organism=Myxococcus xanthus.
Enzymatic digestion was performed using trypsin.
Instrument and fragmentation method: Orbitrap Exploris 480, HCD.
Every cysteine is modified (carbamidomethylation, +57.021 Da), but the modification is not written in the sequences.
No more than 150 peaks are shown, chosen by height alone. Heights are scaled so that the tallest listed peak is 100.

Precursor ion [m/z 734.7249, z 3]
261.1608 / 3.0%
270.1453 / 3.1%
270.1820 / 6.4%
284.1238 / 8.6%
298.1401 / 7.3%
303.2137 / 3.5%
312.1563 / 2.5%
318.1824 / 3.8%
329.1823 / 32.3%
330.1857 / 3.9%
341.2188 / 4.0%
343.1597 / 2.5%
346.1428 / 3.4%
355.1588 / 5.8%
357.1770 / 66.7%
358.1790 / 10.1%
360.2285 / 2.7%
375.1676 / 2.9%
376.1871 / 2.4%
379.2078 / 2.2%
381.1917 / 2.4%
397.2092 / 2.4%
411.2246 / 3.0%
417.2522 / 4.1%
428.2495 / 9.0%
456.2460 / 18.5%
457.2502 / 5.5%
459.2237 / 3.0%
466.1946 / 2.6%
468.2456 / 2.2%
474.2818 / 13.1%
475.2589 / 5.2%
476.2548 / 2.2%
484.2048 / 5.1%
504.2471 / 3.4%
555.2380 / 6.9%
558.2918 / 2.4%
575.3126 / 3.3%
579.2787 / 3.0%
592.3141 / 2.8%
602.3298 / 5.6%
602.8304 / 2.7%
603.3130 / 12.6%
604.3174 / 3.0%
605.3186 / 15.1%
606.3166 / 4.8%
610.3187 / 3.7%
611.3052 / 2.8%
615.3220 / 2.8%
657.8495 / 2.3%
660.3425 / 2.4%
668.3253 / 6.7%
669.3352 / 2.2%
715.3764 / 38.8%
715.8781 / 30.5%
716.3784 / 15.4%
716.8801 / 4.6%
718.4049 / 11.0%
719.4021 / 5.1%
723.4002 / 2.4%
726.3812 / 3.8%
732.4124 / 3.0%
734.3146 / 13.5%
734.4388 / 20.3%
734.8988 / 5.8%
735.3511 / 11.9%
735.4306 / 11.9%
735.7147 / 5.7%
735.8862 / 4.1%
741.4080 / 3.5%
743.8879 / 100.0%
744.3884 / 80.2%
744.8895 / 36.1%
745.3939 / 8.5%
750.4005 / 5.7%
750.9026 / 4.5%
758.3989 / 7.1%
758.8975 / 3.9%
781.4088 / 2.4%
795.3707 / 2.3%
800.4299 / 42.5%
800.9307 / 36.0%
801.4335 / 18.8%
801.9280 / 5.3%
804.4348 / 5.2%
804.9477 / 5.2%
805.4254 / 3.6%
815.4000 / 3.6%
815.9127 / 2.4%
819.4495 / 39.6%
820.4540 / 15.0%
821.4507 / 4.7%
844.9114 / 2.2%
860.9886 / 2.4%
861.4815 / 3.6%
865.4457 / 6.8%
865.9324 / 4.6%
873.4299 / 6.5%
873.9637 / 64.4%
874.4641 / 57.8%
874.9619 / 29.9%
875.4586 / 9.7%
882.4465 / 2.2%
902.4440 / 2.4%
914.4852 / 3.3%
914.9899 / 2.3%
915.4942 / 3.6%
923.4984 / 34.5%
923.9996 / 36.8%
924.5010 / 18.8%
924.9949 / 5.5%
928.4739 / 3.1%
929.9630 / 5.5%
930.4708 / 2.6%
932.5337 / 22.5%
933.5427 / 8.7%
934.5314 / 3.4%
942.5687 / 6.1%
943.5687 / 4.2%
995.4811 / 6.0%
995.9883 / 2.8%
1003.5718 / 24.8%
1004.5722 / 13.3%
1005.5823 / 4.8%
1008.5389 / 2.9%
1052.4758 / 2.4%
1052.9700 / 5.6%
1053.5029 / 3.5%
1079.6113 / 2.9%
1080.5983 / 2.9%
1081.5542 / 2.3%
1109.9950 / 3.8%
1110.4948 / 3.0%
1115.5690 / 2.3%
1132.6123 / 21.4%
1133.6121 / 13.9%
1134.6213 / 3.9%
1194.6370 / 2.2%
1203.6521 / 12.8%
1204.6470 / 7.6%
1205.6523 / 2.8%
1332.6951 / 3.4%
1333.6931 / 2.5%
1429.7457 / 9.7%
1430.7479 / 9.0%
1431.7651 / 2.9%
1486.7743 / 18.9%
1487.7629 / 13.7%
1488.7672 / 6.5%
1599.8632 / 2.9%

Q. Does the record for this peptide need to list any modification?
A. None.

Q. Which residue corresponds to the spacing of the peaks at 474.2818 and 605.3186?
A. The gap amounts to 131.0368; the matching residue is methionine (M) at residue mass 131.0405.

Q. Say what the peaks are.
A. internal FI (261.1608); internal GLV (270.1820); internal GPE (284.1238); internal PEA (298.1401); y2 (303.2137); internal FIG (318.1824); a4 (329.1823); a4 iso1 (330.1857); internal AGLV (341.2188); internal GPEA (355.1588); b4 (357.1770); b4 iso1 (358.1790); internal LVF (360.2285); internal IGPE (397.2092); y3 (417.2522); a5 (428.2495); b5 (456.2460); b5 iso1 (457.2502); y4 (474.2818); y10-NH3²⁺ (558.2918); y11²⁺ (602.3298); y11²⁺ iso1 (602.8304); b6 (603.3130); b6 iso1 (604.3174); y5 (605.3186); y5 iso1 (606.3166); internal PEAEAI (611.3052); y12-H2O²⁺ (657.8495); y13²⁺ (715.3764); y13²⁺ iso1 (715.8781); y13²⁺ iso2 (716.3784); y13²⁺ iso3 (716.8801); y6 (718.4049); y6 iso1 (719.4021); y14²⁺ (743.8879); y14²⁺ iso1 (744.3884); y14²⁺ iso2 (744.8895); y14²⁺ iso3 (745.3939); y15²⁺ (800.4299); y15²⁺ iso1 (800.9307); y15²⁺ iso2 (801.4335); y15²⁺ iso3 (801.9280); y7 (819.4495); y7 iso1 (820.4540); y7 iso2 (821.4507); y16-NH3²⁺ (865.4457); y16²⁺ (873.9637); y16²⁺ iso1 (874.4641); y16²⁺ iso2 (874.9619); y16²⁺ iso3 (875.4586); y17-H2O²⁺ (914.4852); y17-H2O²⁺ iso1 (914.9899); y17-H2O²⁺ iso2 (915.4942); y17²⁺ (923.4984); y17²⁺ iso1 (923.9996); y17²⁺ iso2 (924.5010); y17²⁺ iso3 (924.9949); y8 (932.5337); y8 iso1 (933.5427); y9 (1003.5718); y9 iso1 (1004.5722); y9 iso2 (1005.5823); y10 (1132.6123); y10 iso1 (1133.6121); y10 iso2 (1134.6213); y11 (1203.6521); y11 iso1 (1204.6470); y11 iso2 (1205.6523); y12 (1332.6951); y12 iso1 (1333.6931); y13 (1429.7457); y13 iso1 (1430.7479); y14 (1486.7743); y15 (1599.8632)

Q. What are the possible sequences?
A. DAGLVFIGPEAEAITLMGNKR (secure)

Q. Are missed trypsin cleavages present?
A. missed=1; after K20.

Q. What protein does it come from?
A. Acetyl-CoA carboxylase biotin carboxylase subunit (HNV28_20090, A0A7Y4IK57), residues 99 to 119; the same sequence is also encoded elsewhere (other genes: 2).

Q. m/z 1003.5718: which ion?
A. The identity of the m/z 1003.5718 peak is y9: the last 9 residues (AITLMGNKR), charge 1+.